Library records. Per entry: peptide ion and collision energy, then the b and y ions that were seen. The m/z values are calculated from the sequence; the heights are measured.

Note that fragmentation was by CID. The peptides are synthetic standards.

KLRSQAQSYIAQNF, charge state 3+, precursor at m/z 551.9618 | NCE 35
1) Mz: 166.086; intensity: 3; assignment: y1+
2) Mz: 242.186; intensity: 1; assignment: b2+
3) Mz: 243.163; intensity: 1; assignment: b4++
4) Mz: 280.129; intensity: 8; assignment: y2+
5) Mz: 307.193; intensity: 1; assignment: b5++
6) Mz: 342.711; intensity: 1; assignment: b6++
7) Mz: 398.287; intensity: 1; assignment: b3+
8) Mz: 406.741; intensity: 1; assignment: b7++
9) Mz: 408.188; intensity: 2; assignment: y3+
10) Mz: 450.257; intensity: 1; assignment: b8++
11) Mz: 479.225; intensity: 3; assignment: y4+
12) Mz: 531.788; intensity: 5; assignment: b9++
13) Mz: 588.330; intensity: 20; assignment: b10++
14) Mz: 592.309; intensity: 1; assignment: y5+
15) Mz: 613.378; intensity: 1; assignment: b5+
16) Mz: 623.849; intensity: 16; assignment: b11++
17) Mz: 684.415; intensity: 1; assignment: b6+
18) Mz: 687.878; intensity: 66; assignment: b12++
19) Mz: 744.900; intensity: 100; assignment: b13++
20) Mz: 755.372; intensity: 1; assignment: y6+
21) Mz: 763.392; intensity: 1; assignment: y13++
22) Mz: 812.474; intensity: 1; assignment: b7+
23) Mz: 842.404; intensity: 1; assignment: y7+
24) Mz: 1062.569; intensity: 1; assignment: b9+
25) Mz: 1246.690; intensity: 1; assignment: b11+

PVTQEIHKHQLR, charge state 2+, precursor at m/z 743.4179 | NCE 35
1) Mz: 288.203; intensity: 5; assignment: y2+
2) Mz: 298.176; intensity: 4; assignment: b3+
3) Mz: 403.214; intensity: 1; assignment: b7++
4) Mz: 409.741; intensity: 2; assignment: y6++
5) Mz: 416.262; intensity: 17; assignment: y3+
6) Mz: 426.235; intensity: 5; assignment: b4+
7) Mz: 466.283; intensity: 1; assignment: y7++
8) Mz: 467.261; intensity: 1; assignment: b8++
9) Mz: 530.804; intensity: 1; assignment: y8++
10) Mz: 535.791; intensity: 1; assignment: b9++
11) Mz: 553.320; intensity: 100; assignment: y4+
12) Mz: 555.277; intensity: 22; assignment: b5+
13) Mz: 594.833; intensity: 5; assignment: y9++
14) Mz: 599.820; intensity: 1; assignment: b10++
15) Mz: 645.357; intensity: 78; assignment: y10++
16) Mz: 656.362; intensity: 4; assignment: b11++
17) Mz: 668.361; intensity: 17; assignment: b6+
18) Mz: 681.415; intensity: 49; assignment: y5+
19) Mz: 694.891; intensity: 14; assignment: y11++
20) Mz: 805.420; intensity: 28; assignment: b7+
21) Mz: 818.474; intensity: 69; assignment: y6+
22) Mz: 931.558; intensity: 36; assignment: y7+
23) Mz: 933.515; intensity: 57; assignment: b8+
24) Mz: 1060.601; intensity: 20; assignment: y8+
25) Mz: 1070.574; intensity: 1; assignment: b9+
26) Mz: 1188.660; intensity: 5; assignment: y9+
27) Mz: 1198.633; intensity: 5; assignment: b10+
28) Mz: 1289.707; intensity: 7; assignment: y10+
29) Mz: 1311.717; intensity: 9; assignment: b11+
30) Mz: 1388.776; intensity: 1; assignment: y11+

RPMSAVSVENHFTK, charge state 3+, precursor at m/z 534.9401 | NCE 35
1) Mz: 193.104; intensity: 1; assignment: b3++
2) Mz: 198.118; intensity: 1; assignment: y3++
3) Mz: 248.160; intensity: 7; assignment: y2+
4) Mz: 254.161; intensity: 2; assignment: b2+
5) Mz: 266.648; intensity: 3; assignment: y4++
6) Mz: 272.139; intensity: 3; assignment: b5++
7) Mz: 321.673; intensity: 4; assignment: b6++
8) Mz: 323.669; intensity: 7; assignment: y5++
9) Mz: 365.189; intensity: 13; assignment: b7++
10) Mz: 385.202; intensity: 2; assignment: b3+
11) Mz: 388.190; intensity: 10; assignment: y6++
12) Mz: 395.229; intensity: 14; assignment: y3+
13) Mz: 414.723; intensity: 3; assignment: b8++
14) Mz: 437.725; intensity: 17; assignment: y7++
15) Mz: 472.234; intensity: 10; assignment: b4+
16) Mz: 479.245; intensity: 6; assignment: b9++
17) Mz: 481.241; intensity: 36; assignment: y8++
18) Mz: 543.271; intensity: 27; assignment: b5+
19) Mz: 566.293; intensity: 2; assignment: y10++
20) Mz: 604.796; intensity: 21; assignment: b11++
21) Mz: 642.339; intensity: 40; assignment: b6+
22) Mz: 646.331; intensity: 100; assignment: y5+
23) Mz: 675.330; intensity: 3; assignment: y12++
24) Mz: 678.330; intensity: 22; assignment: b12++
25) Mz: 723.856; intensity: 10; assignment: y13++
26) Mz: 728.854; intensity: 29; assignment: b13++
27) Mz: 729.371; intensity: 50; assignment: b7+
28) Mz: 775.373; intensity: 39; assignment: y6+
29) Mz: 828.440; intensity: 8; assignment: b8+
30) Mz: 874.442; intensity: 13; assignment: y7+
31) Mz: 957.482; intensity: 4; assignment: b9+
32) Mz: 961.474; intensity: 18; assignment: y8+
33) Mz: 1060.542; intensity: 1; assignment: y9+
34) Mz: 1071.525; intensity: 4; assignment: b10+
35) Mz: 1131.579; intensity: 1; assignment: y10+
36) Mz: 1208.584; intensity: 1; assignment: b11+
37) Mz: 1218.611; intensity: 1; assignment: y11+

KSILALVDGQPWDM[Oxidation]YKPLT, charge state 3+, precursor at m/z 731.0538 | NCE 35
1) Mz: 221.655; intensity: 1; assignment: b4++
2) Mz: 229.652; intensity: 1; assignment: y4++
3) Mz: 233.150; intensity: 1; assignment: y2+
4) Mz: 257.173; intensity: 1; assignment: b5++
5) Mz: 311.184; intensity: 1; assignment: y5++
6) Mz: 313.715; intensity: 2; assignment: b6++
7) Mz: 330.202; intensity: 18; assignment: y3+
8) Mz: 363.250; intensity: 1; assignment: b7++
9) Mz: 384.702; intensity: 1; assignment: y6++
10) Mz: 420.763; intensity: 1; assignment: b8++
11) Mz: 449.274; intensity: 2; assignment: b9++
12) Mz: 458.297; intensity: 15; assignment: y4+
13) Mz: 513.303; intensity: 25; assignment: b10++
14) Mz: 513.340; intensity: 25; assignment: b5+
15) Mz: 535.255; intensity: 1; assignment: y8++
16) Mz: 583.781; intensity: 68; assignment: y9++
17) Mz: 621.361; intensity: 9; assignment: y5+
18) Mz: 626.424; intensity: 18; assignment: b6+
19) Mz: 647.810; intensity: 4; assignment: y10++
20) Mz: 654.869; intensity: 5; assignment: b12++
21) Mz: 712.383; intensity: 6; assignment: b13++
22) Mz: 725.492; intensity: 1; assignment: b7+
23) Mz: 733.835; intensity: 1; assignment: y12++
24) Mz: 768.396; intensity: 8; assignment: y6+
25) Mz: 840.519; intensity: 23; assignment: b8+
26) Mz: 883.423; intensity: 20; assignment: y7+
27) Mz: 897.540; intensity: 5; assignment: b9+
28) Mz: 931.971; intensity: 100; assignment: y16++
29) Mz: 988.514; intensity: 5; assignment: y17++
30) Mz: 1025.599; intensity: 75; assignment: b10+
31) Mz: 1032.030; intensity: 1; assignment: y18++
32) Mz: 1069.502; intensity: 5; assignment: y8+
33) Mz: 1122.652; intensity: 1; assignment: b11+
34) Mz: 1166.555; intensity: 26; assignment: y9+
35) Mz: 1294.614; intensity: 1; assignment: y10+
36) Mz: 1308.731; intensity: 2; assignment: b12+
37) Mz: 1351.635; intensity: 1; assignment: y11+
38) Mz: 1423.758; intensity: 1; assignment: b13+
39) Mz: 1466.662; intensity: 1; assignment: y12+
40) Mz: 1565.730; intensity: 1; assignment: y13+
41) Mz: 1570.793; intensity: 1; assignment: b14+
42) Mz: 1733.857; intensity: 1; assignment: b15+

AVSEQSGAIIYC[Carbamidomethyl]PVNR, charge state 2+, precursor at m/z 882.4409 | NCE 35
1) Mz: 258.145; intensity: 1; assignment: b3+
2) Mz: 289.162; intensity: 3; assignment: y2+
3) Mz: 387.187; intensity: 1; assignment: b4+
4) Mz: 388.230; intensity: 1; assignment: y3+
5) Mz: 485.283; intensity: 46; assignment: y4+
6) Mz: 515.246; intensity: 3; assignment: b5+
7) Mz: 553.295; intensity: 30; assignment: y9++
8) Mz: 581.805; intensity: 1; assignment: y10++
9) Mz: 602.278; intensity: 3; assignment: b6+
10) Mz: 625.322; intensity: 2; assignment: y11++
11) Mz: 645.314; intensity: 77; assignment: y5+
12) Mz: 659.299; intensity: 2; assignment: b7+
13) Mz: 689.351; intensity: 1; assignment: y12++
14) Mz: 730.337; intensity: 16; assignment: b8+
15) Mz: 753.872; intensity: 2; assignment: y13++
16) Mz: 797.388; intensity: 11; assignment: y14++
17) Mz: 808.377; intensity: 100; assignment: y6+
18) Mz: 843.421; intensity: 49; assignment: b9+
19) Mz: 921.461; intensity: 97; assignment: y7+
20) Mz: 956.505; intensity: 42; assignment: b10+
21) Mz: 1034.545; intensity: 41; assignment: y8+
22) Mz: 1105.582; intensity: 8; assignment: y9+
23) Mz: 1119.568; intensity: 41; assignment: b11+
24) Mz: 1162.604; intensity: 20; assignment: y10+
25) Mz: 1249.636; intensity: 19; assignment: y11+
26) Mz: 1279.599; intensity: 38; assignment: b12+
27) Mz: 1376.651; intensity: 1; assignment: b13+
28) Mz: 1475.720; intensity: 8; assignment: b14+
29) Mz: 1506.737; intensity: 1; assignment: y13+
30) Mz: 1589.763; intensity: 5; assignment: b15+
31) Mz: 1593.769; intensity: 1; assignment: y14+

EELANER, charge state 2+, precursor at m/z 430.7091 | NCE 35
1) Mz: 175.119; intensity: 7; assignment: y1+
2) Mz: 245.124; intensity: 1; assignment: y4++
3) Mz: 259.092; intensity: 6; assignment: b2+
4) Mz: 301.666; intensity: 47; assignment: y5++
5) Mz: 304.162; intensity: 41; assignment: y2+
6) Mz: 366.188; intensity: 1; assignment: y6++
7) Mz: 372.177; intensity: 3; assignment: b3+
8) Mz: 418.204; intensity: 100; assignment: y3+
9) Mz: 443.214; intensity: 1; assignment: b4+
10) Mz: 489.242; intensity: 64; assignment: y4+
11) Mz: 557.257; intensity: 1; assignment: b5+
12) Mz: 602.326; intensity: 26; assignment: y5+
13) Mz: 686.299; intensity: 1; assignment: b6+
14) Mz: 731.368; intensity: 1; assignment: y6+

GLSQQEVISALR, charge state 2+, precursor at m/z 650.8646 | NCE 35
1) Mz: 258.145; intensity: 3; assignment: b3+
2) Mz: 288.203; intensity: 11; assignment: y2+
3) Mz: 359.240; intensity: 25; assignment: y3+
4) Mz: 386.203; intensity: 4; assignment: b4+
5) Mz: 394.237; intensity: 1; assignment: y7++
6) Mz: 446.272; intensity: 100; assignment: y4+
7) Mz: 458.267; intensity: 2; assignment: y8++
8) Mz: 514.262; intensity: 16; assignment: b5+
9) Mz: 522.296; intensity: 9; assignment: y9++
10) Mz: 559.356; intensity: 55; assignment: y5+
11) Mz: 565.812; intensity: 76; assignment: y10++
12) Mz: 622.354; intensity: 3; assignment: y11++
13) Mz: 643.305; intensity: 11; assignment: b6+
14) Mz: 658.425; intensity: 31; assignment: y6+
15) Mz: 742.373; intensity: 23; assignment: b7+
16) Mz: 787.467; intensity: 37; assignment: y7+
17) Mz: 855.457; intensity: 51; assignment: b8+
18) Mz: 915.526; intensity: 43; assignment: y8+
19) Mz: 942.489; intensity: 16; assignment: b9+
20) Mz: 1013.526; intensity: 9; assignment: b10+
21) Mz: 1043.584; intensity: 4; assignment: y9+
22) Mz: 1126.610; intensity: 14; assignment: b11+
23) Mz: 1130.616; intensity: 8; assignment: y10+

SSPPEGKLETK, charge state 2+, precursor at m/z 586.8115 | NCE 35
1) Mz: 175.071; intensity: 1; assignment: b2+
2) Mz: 248.160; intensity: 4; assignment: y2+
3) Mz: 272.124; intensity: 1; assignment: b3+
4) Mz: 338.205; intensity: 1; assignment: y6++
5) Mz: 342.172; intensity: 1; assignment: b7++
6) Mz: 369.177; intensity: 1; assignment: b4+
7) Mz: 377.203; intensity: 1; assignment: y3+
8) Mz: 398.714; intensity: 1; assignment: b8++
9) Mz: 402.727; intensity: 1; assignment: y7++
10) Mz: 451.253; intensity: 1; assignment: y8++
11) Mz: 498.219; intensity: 1; assignment: b5+
12) Mz: 499.779; intensity: 100; assignment: y9++
13) Mz: 513.759; intensity: 1; assignment: b10++
14) Mz: 543.295; intensity: 2; assignment: y10++
15) Mz: 555.241; intensity: 1; assignment: b6+
16) Mz: 618.382; intensity: 1; assignment: y5+
17) Mz: 675.404; intensity: 1; assignment: y6+
18) Mz: 683.336; intensity: 1; assignment: b7+
19) Mz: 796.420; intensity: 1; assignment: b8+
20) Mz: 804.446; intensity: 1; assignment: y7+
21) Mz: 901.499; intensity: 5; assignment: y8+
22) Mz: 925.463; intensity: 5; assignment: b9+
23) Mz: 998.552; intensity: 2; assignment: y9+
24) Mz: 1026.510; intensity: 1; assignment: b10+

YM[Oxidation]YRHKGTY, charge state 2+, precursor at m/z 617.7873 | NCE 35
1) Mz: 182.081; intensity: 5; assignment: y1+
2) Mz: 283.129; intensity: 9; assignment: y2+
3) Mz: 303.156; intensity: 1; assignment: y5++
4) Mz: 311.106; intensity: 6; assignment: b2+
5) Mz: 340.150; intensity: 6; assignment: y3+
6) Mz: 381.206; intensity: 1; assignment: y6++
7) Mz: 384.168; intensity: 2; assignment: b5++
8) Mz: 448.216; intensity: 100; assignment: b6++
9) Mz: 462.738; intensity: 11; assignment: y7++
10) Mz: 468.245; intensity: 54; assignment: y4+
11) Mz: 474.169; intensity: 2; assignment: b3+
12) Mz: 476.727; intensity: 31; assignment: b7++
13) Mz: 527.250; intensity: 81; assignment: b8++
14) Mz: 536.256; intensity: 52; assignment: y8++
15) Mz: 605.304; intensity: 14; assignment: y5+
16) Mz: 630.270; intensity: 13; assignment: b4+
17) Mz: 761.405; intensity: 8; assignment: y6+
18) Mz: 767.329; intensity: 40; assignment: b5+
19) Mz: 895.424; intensity: 33; assignment: b6+
20) Mz: 924.469; intensity: 31; assignment: y7+
21) Mz: 952.446; intensity: 7; assignment: b7+
22) Mz: 1053.493; intensity: 1; assignment: b8+
23) Mz: 1071.504; intensity: 1; assignment: y8+

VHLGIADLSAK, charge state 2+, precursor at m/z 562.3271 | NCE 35
1) Mz: 218.150; intensity: 1; assignment: y2+
2) Mz: 237.135; intensity: 44; assignment: b2+
3) Mz: 305.182; intensity: 1; assignment: y3+
4) Mz: 350.219; intensity: 38; assignment: b3+
5) Mz: 407.240; intensity: 3; assignment: b4+
6) Mz: 410.240; intensity: 1; assignment: b8++
7) Mz: 418.266; intensity: 14; assignment: y4+
8) Mz: 489.274; intensity: 1; assignment: b10++
9) Mz: 512.793; intensity: 36; assignment: y10++
10) Mz: 520.324; intensity: 11; assignment: b5+
11) Mz: 533.293; intensity: 4; assignment: y5+
12) Mz: 591.361; intensity: 3; assignment: b6+
13) Mz: 604.330; intensity: 14; assignment: y6+
14) Mz: 706.388; intensity: 14; assignment: b7+
15) Mz: 717.414; intensity: 6; assignment: y7+
16) Mz: 774.436; intensity: 68; assignment: y8+
17) Mz: 819.472; intensity: 2; assignment: b8+
18) Mz: 887.520; intensity: 100; assignment: y9+
19) Mz: 906.504; intensity: 1; assignment: b9+
20) Mz: 977.541; intensity: 2; assignment: b10+
21) Mz: 1024.579; intensity: 1; assignment: y10+

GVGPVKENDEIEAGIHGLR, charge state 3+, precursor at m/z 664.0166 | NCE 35
1) Mz: 214.119; intensity: 1; assignment: b3+
2) Mz: 241.645; intensity: 10; assignment: y4++
3) Mz: 288.203; intensity: 3; assignment: y2+
4) Mz: 298.187; intensity: 3; assignment: y5++
5) Mz: 311.171; intensity: 1; assignment: b4+
6) Mz: 326.698; intensity: 12; assignment: y6++
7) Mz: 334.192; intensity: 1; assignment: b7++
8) Mz: 345.224; intensity: 31; assignment: y3+
9) Mz: 362.217; intensity: 24; assignment: y7++
10) Mz: 391.214; intensity: 1; assignment: b8++
11) Mz: 410.240; intensity: 6; assignment: b5+
12) Mz: 426.738; intensity: 12; assignment: y8++
13) Mz: 448.727; intensity: 3; assignment: b9++
14) Mz: 482.283; intensity: 61; assignment: y4+
15) Mz: 483.280; intensity: 35; assignment: y9++
16) Mz: 513.249; intensity: 14; assignment: b10++
17) Mz: 538.335; intensity: 11; assignment: b6+
18) Mz: 547.801; intensity: 14; assignment: y10++
19) Mz: 569.791; intensity: 13; assignment: b11++
20) Mz: 595.367; intensity: 22; assignment: y5+
21) Mz: 605.315; intensity: 3; assignment: y11++
22) Mz: 634.312; intensity: 15; assignment: b12++
23) Mz: 652.389; intensity: 100; assignment: y6+
24) Mz: 669.830; intensity: 1; assignment: b13++
25) Mz: 698.341; intensity: 13; assignment: b14++
26) Mz: 723.426; intensity: 64; assignment: y7+
27) Mz: 726.857; intensity: 7; assignment: y13++
28) Mz: 754.883; intensity: 4; assignment: b15++
29) Mz: 781.420; intensity: 6; assignment: b8+
30) Mz: 790.905; intensity: 13; assignment: y14++
31) Mz: 823.413; intensity: 34; assignment: b16++
32) Mz: 840.439; intensity: 3; assignment: y15++
33) Mz: 851.923; intensity: 6; assignment: b17++
34) Mz: 852.469; intensity: 70; assignment: y8+
35) Mz: 888.966; intensity: 6; assignment: y16++
36) Mz: 896.447; intensity: 16; assignment: b9+
37) Mz: 908.465; intensity: 15; assignment: b18++
38) Mz: 917.476; intensity: 25; assignment: y17++
39) Mz: 965.553; intensity: 11; assignment: y9+
40) Mz: 1025.490; intensity: 48; assignment: b10+
41) Mz: 1094.595; intensity: 1; assignment: y10+
42) Mz: 1138.574; intensity: 17; assignment: b11+
43) Mz: 1209.622; intensity: 1; assignment: y11+
44) Mz: 1267.616; intensity: 9; assignment: b12+
45) Mz: 1323.665; intensity: 1; assignment: y12+
46) Mz: 1338.654; intensity: 4; assignment: b13+
47) Mz: 1395.675; intensity: 3; assignment: b14+
48) Mz: 1508.759; intensity: 4; assignment: b15+

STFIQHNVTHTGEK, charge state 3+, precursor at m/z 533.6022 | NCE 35
1) Mz: 167.092; intensity: 1; assignment: y3++
2) Mz: 189.087; intensity: 4; assignment: b2+
3) Mz: 276.155; intensity: 1; assignment: y2+
4) Mz: 286.145; intensity: 1; assignment: y5++
5) Mz: 333.177; intensity: 1; assignment: y3+
6) Mz: 336.155; intensity: 3; assignment: b3+
7) Mz: 357.682; intensity: 1; assignment: b6++
8) Mz: 386.203; intensity: 1; assignment: y7++
9) Mz: 414.704; intensity: 1; assignment: b7++
10) Mz: 434.225; intensity: 2; assignment: y4+
11) Mz: 443.225; intensity: 1; assignment: y8++
12) Mz: 449.239; intensity: 2; assignment: b4+
13) Mz: 464.238; intensity: 2; assignment: b8++
14) Mz: 511.754; intensity: 6; assignment: y9++
15) Mz: 571.283; intensity: 3; assignment: y5+
16) Mz: 575.784; intensity: 8; assignment: y10++
17) Mz: 577.298; intensity: 1; assignment: b5+
18) Mz: 583.291; intensity: 1; assignment: b10++
19) Mz: 632.326; intensity: 24; assignment: y11++
20) Mz: 662.326; intensity: 1; assignment: b12++
21) Mz: 672.331; intensity: 6; assignment: y6+
22) Mz: 705.860; intensity: 100; assignment: y12++
23) Mz: 714.357; intensity: 1; assignment: b6+
24) Mz: 726.847; intensity: 7; assignment: b13++
25) Mz: 756.384; intensity: 3; assignment: y13++
26) Mz: 771.400; intensity: 1; assignment: y7+
27) Mz: 828.400; intensity: 1; assignment: b7+
28) Mz: 885.442; intensity: 1; assignment: y8+
29) Mz: 927.468; intensity: 1; assignment: b8+
30) Mz: 1022.501; intensity: 1; assignment: y9+
31) Mz: 1028.516; intensity: 1; assignment: b9+
32) Mz: 1165.575; intensity: 1; assignment: b10+